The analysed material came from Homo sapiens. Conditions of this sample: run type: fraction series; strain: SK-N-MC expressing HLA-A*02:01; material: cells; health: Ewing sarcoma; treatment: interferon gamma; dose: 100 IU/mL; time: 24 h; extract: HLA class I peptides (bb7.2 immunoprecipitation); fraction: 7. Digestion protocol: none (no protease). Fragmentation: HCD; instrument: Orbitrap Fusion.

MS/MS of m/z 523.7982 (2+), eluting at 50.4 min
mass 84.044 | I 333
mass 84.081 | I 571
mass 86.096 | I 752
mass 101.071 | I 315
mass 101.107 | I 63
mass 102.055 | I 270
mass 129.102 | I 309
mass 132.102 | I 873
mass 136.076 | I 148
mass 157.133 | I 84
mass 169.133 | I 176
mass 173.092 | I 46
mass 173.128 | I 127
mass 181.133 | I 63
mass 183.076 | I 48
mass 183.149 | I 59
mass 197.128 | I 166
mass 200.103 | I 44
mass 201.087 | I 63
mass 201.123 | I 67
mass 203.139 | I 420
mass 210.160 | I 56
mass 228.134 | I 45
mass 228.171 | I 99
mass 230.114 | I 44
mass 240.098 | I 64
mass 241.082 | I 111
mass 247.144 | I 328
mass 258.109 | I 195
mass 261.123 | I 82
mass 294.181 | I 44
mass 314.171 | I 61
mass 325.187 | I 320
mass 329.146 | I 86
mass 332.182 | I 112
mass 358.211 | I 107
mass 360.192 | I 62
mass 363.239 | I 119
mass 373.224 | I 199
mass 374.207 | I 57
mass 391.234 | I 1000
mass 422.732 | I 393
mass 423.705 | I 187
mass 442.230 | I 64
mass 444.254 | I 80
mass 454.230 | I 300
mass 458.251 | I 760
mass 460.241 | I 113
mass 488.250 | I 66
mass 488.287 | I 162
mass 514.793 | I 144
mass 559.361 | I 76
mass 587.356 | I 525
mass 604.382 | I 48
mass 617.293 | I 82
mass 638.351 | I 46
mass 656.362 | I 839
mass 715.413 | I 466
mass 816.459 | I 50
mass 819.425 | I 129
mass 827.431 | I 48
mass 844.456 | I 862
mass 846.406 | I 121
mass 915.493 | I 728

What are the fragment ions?
132.102: y1 +L, 203.139: y2 +A, 332.182: y3 +E, 460.241: y4 +Q, 656.362: y6 +PV, 819.425: y7 +Y, 228.171: b2 +KV, 391.234: b3 +Y, 488.287: b4 +P, 587.356: b5 +V, 294.181: b5^2, 715.413: b6 +Q, 358.211: b6^2, 844.456: b7 +E, 422.732: b7^2, 915.493: b8 +A, 458.251: b8^2, 314.171: y3-H2O, 442.230: y4-H2O, 638.351: y6-H2O, 210.160: b2-H2O, 373.224: b3-H2O, 374.207: b3-NH3, 827.431: b7-NH3, 101.107: a1, 363.239: a3, 559.361: a5, 816.459: a7, 514.793: parent-H2O^2, 169.133: internal PV-CO, 173.092: internal EA-CO, 183.076: internal EA-H2O, 197.128: internal PV, 201.087: internal EA, 228.134: internal VQ, 230.114: internal QE-CO, 240.098: internal QE-H2O, 258.109: internal QE, 261.123: internal YP, 325.187: internal PVQ, 329.146: internal QEA, 360.192: internal VYP, 454.230: internal PVQE, 488.250: internal YPVQ, 84.044: imm E-H2O, 84.081: imm K-NH3, 86.096: imm L/I, 101.071: imm Q, 102.055: imm E, 136.076: imm Y

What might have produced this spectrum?
KVYPVQEAL (99%)

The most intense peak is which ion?
m/z 391.234: b3, the first 3 residues (KVY), charge 1+.

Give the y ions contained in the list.
y1, y2, y3, y4, y6 and y7.

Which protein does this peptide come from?
Tribbles homolog 3 (TRIB3, Q96RU7), residues 97 to 105.

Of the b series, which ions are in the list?
b2, b3, b4, b5, b6, b7 and b8.